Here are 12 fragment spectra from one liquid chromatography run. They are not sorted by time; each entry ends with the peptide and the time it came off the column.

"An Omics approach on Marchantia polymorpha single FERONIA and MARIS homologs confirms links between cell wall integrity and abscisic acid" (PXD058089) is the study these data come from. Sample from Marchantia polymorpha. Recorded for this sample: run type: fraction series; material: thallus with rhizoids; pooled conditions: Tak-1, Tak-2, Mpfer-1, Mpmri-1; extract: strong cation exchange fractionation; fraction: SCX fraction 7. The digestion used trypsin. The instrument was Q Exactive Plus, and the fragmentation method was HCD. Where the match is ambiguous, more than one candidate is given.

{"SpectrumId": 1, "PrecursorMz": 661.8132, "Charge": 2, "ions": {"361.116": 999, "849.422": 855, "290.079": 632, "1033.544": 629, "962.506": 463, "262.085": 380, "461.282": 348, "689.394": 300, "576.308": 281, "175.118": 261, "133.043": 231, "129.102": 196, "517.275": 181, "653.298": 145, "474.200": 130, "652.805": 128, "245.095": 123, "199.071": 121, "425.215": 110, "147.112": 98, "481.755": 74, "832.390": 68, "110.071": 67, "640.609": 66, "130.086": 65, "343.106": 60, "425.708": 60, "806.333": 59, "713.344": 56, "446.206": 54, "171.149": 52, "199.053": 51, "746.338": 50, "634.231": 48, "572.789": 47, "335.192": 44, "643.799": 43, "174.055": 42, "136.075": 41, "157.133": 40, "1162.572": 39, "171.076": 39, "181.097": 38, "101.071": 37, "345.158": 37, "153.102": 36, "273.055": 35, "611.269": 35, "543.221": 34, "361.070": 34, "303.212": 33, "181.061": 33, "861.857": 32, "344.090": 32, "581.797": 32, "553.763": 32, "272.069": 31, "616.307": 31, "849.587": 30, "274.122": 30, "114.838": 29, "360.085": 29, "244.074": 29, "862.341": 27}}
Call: C[Carbamidomethyl]EALC[Carbamidomethyl]IDGTKR, probability 0.99
Peak identities: {"361.12": "b3", "849.42": "y7", "290.08": "b2", "1033.54": "y9", "962.51": "y8", "262.09": "a2", "461.28": "y4", "689.39": "y6", "576.31": "y5", "175.12": "y1", "133.04": "a1", "517.28": "y9^2", "653.30": "precursor-NH3^2", "474.20": "b4", "652.81": "precursor-H2O^2", "425.22": "y7^2", "481.76": "y8^2", "832.39": "y7-NH3", "343.11": "b3-H2O", "446.21": "a4", "634.23": "b5", "572.79": "y10-H2O^2", "345.16": "internal-ALC[Carbamidomethyl]", "303.21": "y2", "581.80": "y10^2", "272.07": "b2-H2O", "274.12": "internal-LC[Carbamidomethyl]", "862.34": "b7"}
Retention time: 34.4 min

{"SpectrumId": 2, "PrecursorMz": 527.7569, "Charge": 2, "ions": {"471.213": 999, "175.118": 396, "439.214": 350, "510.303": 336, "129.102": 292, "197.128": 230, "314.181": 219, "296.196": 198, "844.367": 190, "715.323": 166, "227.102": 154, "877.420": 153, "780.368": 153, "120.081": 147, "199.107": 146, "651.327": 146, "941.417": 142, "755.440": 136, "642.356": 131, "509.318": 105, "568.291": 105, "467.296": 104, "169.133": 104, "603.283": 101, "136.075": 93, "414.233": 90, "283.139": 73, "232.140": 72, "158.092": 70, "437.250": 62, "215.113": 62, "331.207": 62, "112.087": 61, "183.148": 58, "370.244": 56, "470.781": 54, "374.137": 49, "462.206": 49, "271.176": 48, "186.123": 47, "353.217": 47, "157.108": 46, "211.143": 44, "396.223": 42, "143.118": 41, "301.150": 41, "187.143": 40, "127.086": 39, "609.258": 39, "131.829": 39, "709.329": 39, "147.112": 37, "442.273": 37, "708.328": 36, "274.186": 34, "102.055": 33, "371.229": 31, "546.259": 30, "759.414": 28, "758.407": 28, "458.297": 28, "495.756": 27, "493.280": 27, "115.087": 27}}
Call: IPEM[Oxidation]MYVR, probability 0.95
Peak identities: {"471.21": "y7^2", "175.12": "y1", "439.21": "y7-CH4SO^2", "844.37": "y6", "715.32": "y5", "877.42": "y7-CH4SO", "780.37": "y6-CH4SO", "651.33": "y5-CH4SO", "941.42": "y7", "568.29": "y4", "136.08": "immonium Y", "158.09": "y1-NH3", "437.25": "y3", "112.09": "immonium R-NH3", "183.15": "a2", "374.14": "internal-PEM[Oxidation]", "462.21": "y7-H2O^2", "157.11": "y1-H2O", "211.14": "b2", "274.19": "y2", "102.06": "immonium E", "495.76": "precursor-CH4SO^2"}
Retention time: 48.2 min

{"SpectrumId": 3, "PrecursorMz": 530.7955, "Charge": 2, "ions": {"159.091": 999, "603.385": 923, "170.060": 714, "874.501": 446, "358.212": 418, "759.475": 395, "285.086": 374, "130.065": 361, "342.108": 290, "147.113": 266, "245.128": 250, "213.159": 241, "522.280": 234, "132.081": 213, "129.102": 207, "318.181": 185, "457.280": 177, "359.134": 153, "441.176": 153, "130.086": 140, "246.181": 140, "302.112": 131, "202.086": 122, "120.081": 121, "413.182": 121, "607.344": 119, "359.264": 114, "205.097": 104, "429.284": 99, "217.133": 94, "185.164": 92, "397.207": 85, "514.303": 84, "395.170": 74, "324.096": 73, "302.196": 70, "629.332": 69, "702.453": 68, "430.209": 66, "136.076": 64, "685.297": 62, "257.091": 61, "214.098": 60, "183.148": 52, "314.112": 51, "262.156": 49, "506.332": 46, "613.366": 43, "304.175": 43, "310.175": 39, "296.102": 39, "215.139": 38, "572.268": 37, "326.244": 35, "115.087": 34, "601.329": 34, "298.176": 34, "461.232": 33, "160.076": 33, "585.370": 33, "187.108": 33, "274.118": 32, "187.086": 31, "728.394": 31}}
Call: WDGVPFLVK, probability 0.99
Peak identities: {"159.09": "immonium W", "603.39": "y5", "874.50": "y8", "358.21": "internal-PFL", "759.48": "y7", "147.11": "y1", "245.13": "internal-PF", "213.16": "internal-LV", "522.28": "precursor-NH3^2", "129.10": "y1-H2O", "457.28": "internal-VPFL", "359.13": "b3", "130.09": "y1-NH3", "246.18": "y2", "302.11": "b2", "120.08": "immonium F", "359.26": "y3", "217.13": "internal-PF-CO", "185.16": "internal-LV-CO", "302.20": "y5^2", "702.45": "y6", "506.33": "y4", "274.12": "a2"}
Retention time: 84.9 min

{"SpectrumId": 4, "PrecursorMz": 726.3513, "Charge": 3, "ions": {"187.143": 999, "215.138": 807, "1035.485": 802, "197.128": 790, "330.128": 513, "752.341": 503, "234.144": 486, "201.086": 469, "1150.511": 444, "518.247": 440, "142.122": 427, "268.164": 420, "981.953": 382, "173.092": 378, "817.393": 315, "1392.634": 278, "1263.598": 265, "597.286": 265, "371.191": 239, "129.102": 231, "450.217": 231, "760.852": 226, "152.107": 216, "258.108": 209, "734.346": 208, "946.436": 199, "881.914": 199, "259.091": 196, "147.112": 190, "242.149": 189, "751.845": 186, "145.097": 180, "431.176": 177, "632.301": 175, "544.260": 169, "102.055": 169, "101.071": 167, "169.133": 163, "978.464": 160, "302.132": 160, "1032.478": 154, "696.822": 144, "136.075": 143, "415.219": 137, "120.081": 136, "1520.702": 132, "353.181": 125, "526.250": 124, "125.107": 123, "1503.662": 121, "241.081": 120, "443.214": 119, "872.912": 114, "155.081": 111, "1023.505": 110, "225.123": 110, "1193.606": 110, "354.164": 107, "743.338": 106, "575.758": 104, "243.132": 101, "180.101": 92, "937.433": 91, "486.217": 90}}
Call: LTAEEIQELDGPFHFSESK, probability 0.99
Peak identities: {"187.14": "a2", "215.14": "b2", "1035.49": "y9", "197.13": "b2-H2O", "330.13": "internal-AEE", "752.34": "y13-NH3^2", "234.14": "y2", "201.09": "internal-AE", "1150.51": "y10", "518.25": "y9^2", "268.16": "b3-H2O", "981.95": "y17^2", "173.09": "y3-H2O^2", "817.39": "y14^2", "1392.63": "y12", "1263.60": "y11", "597.29": "y5", "371.19": "internal-EIQ", "129.10": "y1-H2O", "450.22": "y4", "760.85": "y13^2", "258.11": "internal-QE", "734.35": "y6", "946.44": "y16^2", "881.91": "y15^2", "259.09": "internal-EE", "147.11": "y1", "242.15": "internal-IQ", "751.85": "y13-H2O^2", "431.18": "internal-TAEE", "632.30": "y11^2", "544.26": "b5", "102.06": "immonium E", "101.07": "immonium Q", "978.46": "y8", "302.13": "internal-TAE", "1032.48": "y18^2", "696.82": "y12^2", "415.22": "b4", "120.08": "immonium F", "1520.70": "y13", "353.18": "internal-EIQ-H2O", "526.25": "b5-H2O", "1503.66": "y13-NH3", "241.08": "internal-EE-H2O", "443.21": "internal-AEEI", "872.91": "y15-H2O^2", "155.08": "internal-GP", "225.12": "internal-EI-H2O", "575.76": "y10^2", "243.13": "internal-EI", "937.43": "y16-H2O^2", "486.22": "internal-QELD"}
Retention time: 83.4 min

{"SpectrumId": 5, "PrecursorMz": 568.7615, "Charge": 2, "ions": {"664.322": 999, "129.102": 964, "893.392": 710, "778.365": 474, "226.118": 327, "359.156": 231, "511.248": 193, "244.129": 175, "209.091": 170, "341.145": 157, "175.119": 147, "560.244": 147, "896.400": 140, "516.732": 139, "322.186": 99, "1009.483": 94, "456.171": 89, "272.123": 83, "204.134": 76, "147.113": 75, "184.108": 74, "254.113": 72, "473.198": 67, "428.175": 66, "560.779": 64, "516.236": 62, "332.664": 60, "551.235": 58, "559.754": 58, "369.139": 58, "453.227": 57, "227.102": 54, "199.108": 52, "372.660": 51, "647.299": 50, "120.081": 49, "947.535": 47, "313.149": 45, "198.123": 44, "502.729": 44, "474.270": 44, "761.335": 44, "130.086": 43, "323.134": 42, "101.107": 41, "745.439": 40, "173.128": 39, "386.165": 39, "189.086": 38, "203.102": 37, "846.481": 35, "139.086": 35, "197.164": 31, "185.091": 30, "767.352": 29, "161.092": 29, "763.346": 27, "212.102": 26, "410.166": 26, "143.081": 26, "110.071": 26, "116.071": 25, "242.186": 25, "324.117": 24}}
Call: DKDNPNMFR, probability 0.99
Peak identities: {"664.32": "y5", "893.39": "y7", "778.37": "y6", "226.12": "b2-H2O", "359.16": "b3", "511.25": "y8^2", "244.13": "b2", "341.15": "b3-H2O", "175.12": "y1", "560.24": "precursor-NH3^2", "322.19": "y2", "456.17": "b4-NH3", "184.11": "internal-NP-CO", "473.20": "b4", "332.66": "y5^2", "559.75": "precursor-H2O^2", "453.23": "y3", "227.10": "b2-NH3", "647.30": "y5-NH3", "120.08": "immonium F", "502.73": "y8-NH3^2", "761.34": "y6-NH3", "101.11": "immonium K", "212.10": "internal-NP"}
Retention time: 28.6 min

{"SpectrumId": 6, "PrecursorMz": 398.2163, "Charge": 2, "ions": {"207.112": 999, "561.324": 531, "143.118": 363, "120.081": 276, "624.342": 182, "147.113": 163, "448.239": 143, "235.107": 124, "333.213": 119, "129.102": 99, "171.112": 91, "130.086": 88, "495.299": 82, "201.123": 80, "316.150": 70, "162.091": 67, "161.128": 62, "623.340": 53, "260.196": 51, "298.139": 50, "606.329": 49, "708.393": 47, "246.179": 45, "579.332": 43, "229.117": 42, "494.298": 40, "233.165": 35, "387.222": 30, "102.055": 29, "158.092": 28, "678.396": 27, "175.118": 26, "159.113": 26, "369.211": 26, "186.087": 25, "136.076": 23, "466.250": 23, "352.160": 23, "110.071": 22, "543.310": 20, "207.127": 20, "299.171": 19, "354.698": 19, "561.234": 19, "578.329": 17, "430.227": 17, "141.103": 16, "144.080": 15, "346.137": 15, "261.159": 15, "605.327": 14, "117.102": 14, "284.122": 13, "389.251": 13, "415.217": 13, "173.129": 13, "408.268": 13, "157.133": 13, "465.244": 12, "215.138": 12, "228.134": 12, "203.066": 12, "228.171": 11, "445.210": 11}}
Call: SFLDSVK, probability 0.99
Peak identities: {"207.11": "a2", "561.32": "y5", "120.08": "immonium F", "147.11": "y1", "448.24": "y4", "235.11": "b2", "333.21": "y3", "129.10": "y1-H2O", "130.09": "y1-NH3", "201.12": "internal-LD-CO", "316.15": "internal-LDS", "298.14": "internal-LDS-H2O", "708.39": "y6", "246.18": "y2", "229.12": "internal-LD", "233.17": "internal-FL-CO", "543.31": "y5-H2O", "354.70": "y6^2", "430.23": "y4-H2O", "261.16": "internal-FL", "415.22": "internal-LDSV", "203.07": "internal-DS", "228.17": "y2-H2O", "445.21": "b4-H2O"}
Retention time: 54.7 min

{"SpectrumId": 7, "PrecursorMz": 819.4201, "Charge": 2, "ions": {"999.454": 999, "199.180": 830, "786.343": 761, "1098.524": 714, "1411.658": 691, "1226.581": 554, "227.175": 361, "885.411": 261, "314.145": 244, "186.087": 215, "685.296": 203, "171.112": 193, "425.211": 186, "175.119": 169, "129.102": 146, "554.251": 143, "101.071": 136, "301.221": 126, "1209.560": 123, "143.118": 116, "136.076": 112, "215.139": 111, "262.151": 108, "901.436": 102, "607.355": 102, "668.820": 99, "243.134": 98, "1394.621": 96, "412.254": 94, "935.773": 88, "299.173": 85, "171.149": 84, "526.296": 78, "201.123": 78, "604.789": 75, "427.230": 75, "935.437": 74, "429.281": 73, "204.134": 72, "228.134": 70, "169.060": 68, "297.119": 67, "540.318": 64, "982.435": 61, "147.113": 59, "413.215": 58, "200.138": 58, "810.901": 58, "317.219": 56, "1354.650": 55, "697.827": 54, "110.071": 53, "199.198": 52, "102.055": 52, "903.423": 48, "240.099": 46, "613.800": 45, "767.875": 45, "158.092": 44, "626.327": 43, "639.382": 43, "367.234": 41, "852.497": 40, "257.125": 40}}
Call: LIGQQVNVTMEYSR, probability 0.99
Peak identities: {"999.45": "y8", "199.18": "a2", "786.34": "y6", "1098.52": "y9", "1411.66": "y12", "1226.58": "y10", "227.18": "b2", "885.41": "y7", "314.15": "internal-GQQ", "186.09": "internal-GQ", "685.30": "y5", "171.11": "internal-IG", "425.21": "y3", "175.12": "y1", "554.25": "y4", "101.07": "immonium Q", "1209.56": "y10-NH3", "143.12": "internal-IG-CO", "136.08": "immonium Y", "262.15": "y2", "668.82": "y11-H2O^2", "412.25": "b4", "299.17": "internal-IGQ", "201.12": "internal-VT", "604.79": "y10-H2O^2", "427.23": "internal-IGQQ", "228.13": "internal-QV", "540.32": "b5", "982.44": "y8-NH3", "413.22": "internal-GQQV", "200.14": "internal-QV-CO", "810.90": "precursor-NH3^2", "1354.65": "y11", "697.83": "y12-NH3^2", "102.06": "immonium E", "613.80": "y10^2", "158.09": "y1-NH3", "639.38": "b6", "852.50": "b8", "257.13": "internal-QQ"}
Retention time: 71.1 min

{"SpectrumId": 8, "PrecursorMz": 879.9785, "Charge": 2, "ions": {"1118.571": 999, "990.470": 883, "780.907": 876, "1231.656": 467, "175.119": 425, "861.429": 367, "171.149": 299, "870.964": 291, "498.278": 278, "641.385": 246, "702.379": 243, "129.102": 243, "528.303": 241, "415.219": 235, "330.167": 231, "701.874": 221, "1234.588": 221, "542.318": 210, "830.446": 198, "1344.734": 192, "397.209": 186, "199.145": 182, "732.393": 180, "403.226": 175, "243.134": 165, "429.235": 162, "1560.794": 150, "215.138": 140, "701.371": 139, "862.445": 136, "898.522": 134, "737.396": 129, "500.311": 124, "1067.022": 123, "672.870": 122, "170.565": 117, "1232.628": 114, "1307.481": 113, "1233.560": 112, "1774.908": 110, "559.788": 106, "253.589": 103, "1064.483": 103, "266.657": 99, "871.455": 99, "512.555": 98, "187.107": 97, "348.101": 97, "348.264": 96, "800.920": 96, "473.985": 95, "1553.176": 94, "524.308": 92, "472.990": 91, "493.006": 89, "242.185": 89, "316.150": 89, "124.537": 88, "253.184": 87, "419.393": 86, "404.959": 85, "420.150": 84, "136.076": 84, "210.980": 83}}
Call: VVSELLKEETVEVER, probability 0.99
Peak identities: {"1118.57": "y9", "990.47": "y8", "780.91": "y13^2", "1231.66": "y10", "175.12": "y1", "861.43": "y7", "171.15": "a2", "870.96": "precursor-H2O^2", "641.39": "b6", "528.30": "b5", "415.22": "b4", "330.17": "internal-SEL", "830.45": "y14^2", "1344.73": "y11", "397.21": "b4-H2O", "199.15": "b2", "732.39": "y6", "403.23": "y3", "243.13": "internal-EL", "429.24": "internal-VSEL", "1560.79": "y13", "215.14": "internal-EL-CO", "898.52": "b8", "737.40": "y12^2", "500.31": "a5", "672.87": "y11^2", "559.79": "y9^2", "871.46": "precursor-NH3^2", "187.11": "internal-VS", "242.19": "internal-LK", "316.15": "internal-VSE"}
Retention time: 71.0 min

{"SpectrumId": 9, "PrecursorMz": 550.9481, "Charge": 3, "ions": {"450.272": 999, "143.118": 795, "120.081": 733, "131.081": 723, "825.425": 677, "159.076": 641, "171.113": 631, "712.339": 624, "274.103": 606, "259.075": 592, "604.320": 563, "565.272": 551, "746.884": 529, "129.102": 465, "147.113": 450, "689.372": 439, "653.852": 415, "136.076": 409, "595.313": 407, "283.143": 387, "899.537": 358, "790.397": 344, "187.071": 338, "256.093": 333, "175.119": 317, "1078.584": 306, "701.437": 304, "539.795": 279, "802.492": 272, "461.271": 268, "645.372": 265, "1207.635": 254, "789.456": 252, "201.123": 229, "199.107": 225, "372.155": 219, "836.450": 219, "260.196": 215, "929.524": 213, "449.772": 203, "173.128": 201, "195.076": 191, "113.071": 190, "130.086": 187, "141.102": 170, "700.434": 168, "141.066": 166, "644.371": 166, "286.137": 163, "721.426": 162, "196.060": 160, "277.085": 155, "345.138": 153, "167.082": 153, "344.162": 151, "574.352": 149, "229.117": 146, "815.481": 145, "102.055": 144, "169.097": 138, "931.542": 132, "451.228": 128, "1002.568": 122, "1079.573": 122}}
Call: ASDAVEGGKDFLSNLK, probability 0.99
Peak identities: {"143.12": "internal-AV-CO", "120.08": "immonium F", "131.08": "a2", "159.08": "b2", "171.11": "internal-AV", "274.10": "b3", "604.32": "y11^2", "746.88": "y14^2", "129.10": "y1-H2O", "147.11": "y1", "689.37": "y13^2", "653.85": "y12^2", "595.31": "y11-H2O^2", "790.40": "y15^2", "187.07": "internal-DA", "256.09": "b3-H2O", "1078.58": "y10", "539.80": "y10^2", "461.27": "y4", "1207.64": "y11", "201.12": "internal-LS", "836.45": "y7", "260.20": "y2", "173.13": "internal-LS-CO", "130.09": "y1-NH3", "141.07": "b2-H2O", "286.14": "internal-DAV", "721.43": "y6", "345.14": "b4", "574.35": "y5", "229.12": "internal-VE", "102.06": "immonium E"}
Retention time: 72.8 min

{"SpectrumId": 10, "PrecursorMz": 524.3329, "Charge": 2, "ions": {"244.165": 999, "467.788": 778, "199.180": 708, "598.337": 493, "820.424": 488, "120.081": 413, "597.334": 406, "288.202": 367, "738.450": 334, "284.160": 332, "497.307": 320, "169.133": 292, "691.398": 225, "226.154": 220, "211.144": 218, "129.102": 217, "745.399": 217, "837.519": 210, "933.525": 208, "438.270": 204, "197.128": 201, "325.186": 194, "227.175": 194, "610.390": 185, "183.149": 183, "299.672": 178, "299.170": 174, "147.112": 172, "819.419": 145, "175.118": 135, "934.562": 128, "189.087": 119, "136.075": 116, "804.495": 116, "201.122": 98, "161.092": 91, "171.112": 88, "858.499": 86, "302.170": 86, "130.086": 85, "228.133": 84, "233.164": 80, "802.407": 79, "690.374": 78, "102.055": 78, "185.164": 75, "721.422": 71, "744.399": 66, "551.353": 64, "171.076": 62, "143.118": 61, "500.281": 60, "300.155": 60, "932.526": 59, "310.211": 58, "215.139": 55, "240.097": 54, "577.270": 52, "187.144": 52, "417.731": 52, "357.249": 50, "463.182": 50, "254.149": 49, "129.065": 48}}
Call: LPVQLPGVPK, probability 0.99
Peak identities: {"244.17": "y2", "467.79": "y9^2", "738.45": "y7", "497.31": "y5", "226.15": "y2-H2O", "211.14": "b2", "129.10": "y1-H2O", "837.52": "y8", "438.27": "b4", "325.19": "internal-PVQ", "610.39": "y6", "183.15": "a2", "147.11": "y1", "934.56": "y9", "804.50": "b8", "130.09": "y1-NH3", "721.42": "y7-NH3", "551.35": "b5", "310.21": "b3", "254.15": "internal-PGV"}
Retention time: 76.4 min

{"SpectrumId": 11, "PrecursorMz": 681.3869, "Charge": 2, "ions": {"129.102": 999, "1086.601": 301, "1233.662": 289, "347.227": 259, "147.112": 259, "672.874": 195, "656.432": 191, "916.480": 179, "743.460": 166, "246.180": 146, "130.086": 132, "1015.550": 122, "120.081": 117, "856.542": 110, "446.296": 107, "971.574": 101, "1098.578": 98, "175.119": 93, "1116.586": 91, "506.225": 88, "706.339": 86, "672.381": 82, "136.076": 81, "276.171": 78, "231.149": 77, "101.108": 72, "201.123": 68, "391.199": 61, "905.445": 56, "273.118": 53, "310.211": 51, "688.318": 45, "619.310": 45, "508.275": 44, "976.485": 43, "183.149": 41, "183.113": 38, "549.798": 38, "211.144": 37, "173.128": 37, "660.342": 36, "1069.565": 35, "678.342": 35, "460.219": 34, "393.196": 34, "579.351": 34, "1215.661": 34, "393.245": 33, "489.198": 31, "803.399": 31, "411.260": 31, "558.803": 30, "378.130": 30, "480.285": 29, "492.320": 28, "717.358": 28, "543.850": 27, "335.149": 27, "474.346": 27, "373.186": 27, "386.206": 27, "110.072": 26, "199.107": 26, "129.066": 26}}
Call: KFDDLSPIVTVK, probability 0.99
Peak identities: {"129.10": "y1-H2O", "1086.60": "y10", "1233.66": "y11", "347.23": "y3", "147.11": "y1", "672.87": "precursor-NH3^2", "656.43": "y6", "916.48": "b8", "743.46": "y7", "246.18": "y2", "130.09": "y1-NH3", "1015.55": "b9", "120.08": "immonium F", "856.54": "y8", "446.30": "y4", "971.57": "y9", "1098.58": "b10-H2O", "1116.59": "b10", "506.23": "b4", "706.34": "b6", "672.38": "precursor-H2O^2", "276.17": "b2", "101.11": "a1", "201.12": "internal-LS", "391.20": "b3", "310.21": "internal-PIV", "688.32": "b6-H2O", "619.31": "b5", "508.28": "b9^2", "183.15": "internal-PI-CO", "183.11": "internal-LS-H2O", "549.80": "b10-H2O^2", "211.14": "internal-PI", "173.13": "internal-LS-CO", "1069.57": "y10-NH3", "678.34": "a6", "393.20": "b7-H2O^2", "1215.66": "b11", "489.20": "b4-NH3", "803.40": "b7", "411.26": "internal-LSPI", "558.80": "b10^2", "378.13": "internal-FDD", "373.19": "b3-H2O"}
Retention time: 71.5 min

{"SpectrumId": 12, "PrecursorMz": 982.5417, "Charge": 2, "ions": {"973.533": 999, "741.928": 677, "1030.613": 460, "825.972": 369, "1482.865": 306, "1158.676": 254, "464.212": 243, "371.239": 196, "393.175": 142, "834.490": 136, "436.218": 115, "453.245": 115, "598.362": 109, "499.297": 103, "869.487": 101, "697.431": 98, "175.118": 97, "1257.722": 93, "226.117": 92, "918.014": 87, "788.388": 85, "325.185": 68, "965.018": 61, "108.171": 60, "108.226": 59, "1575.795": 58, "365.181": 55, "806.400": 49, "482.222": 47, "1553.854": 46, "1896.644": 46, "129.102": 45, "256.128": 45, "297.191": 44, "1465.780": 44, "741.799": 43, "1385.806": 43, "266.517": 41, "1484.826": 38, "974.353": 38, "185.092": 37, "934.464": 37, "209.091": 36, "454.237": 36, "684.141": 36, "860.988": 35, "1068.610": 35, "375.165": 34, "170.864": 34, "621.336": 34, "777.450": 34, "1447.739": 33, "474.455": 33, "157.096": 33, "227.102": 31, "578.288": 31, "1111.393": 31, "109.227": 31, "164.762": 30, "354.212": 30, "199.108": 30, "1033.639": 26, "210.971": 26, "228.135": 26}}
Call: EPSPAPQVQPVHVVQPVR, probability 0.99
Peak identities: {"973.53": "precursor-H2O^2", "741.93": "y13^2", "1030.61": "y9", "825.97": "y15^2", "1158.68": "y10", "464.21": "b5-H2O", "371.24": "y3", "393.18": "b4-H2O", "834.49": "y7", "453.25": "internal-PQVQ", "598.36": "y5", "499.30": "y4", "869.49": "y16^2", "697.43": "y6", "175.12": "y1", "226.12": "internal-PQ", "918.01": "y17^2", "788.39": "b8-H2O", "325.19": "internal-PQV", "806.40": "b8", "482.22": "b5", "256.13": "internal-SPA", "1465.78": "b14", "1385.81": "y12", "185.09": "internal-PS", "934.46": "b9", "209.09": "b2-H2O", "621.34": "internal-PAPQVQ", "777.45": "y14^2", "157.10": "internal-PS-CO", "227.10": "b2", "578.29": "internal-PSPAPQ", "354.21": "y3-NH3", "199.11": "a2", "228.14": "internal-QV"}
Retention time: 59.9 min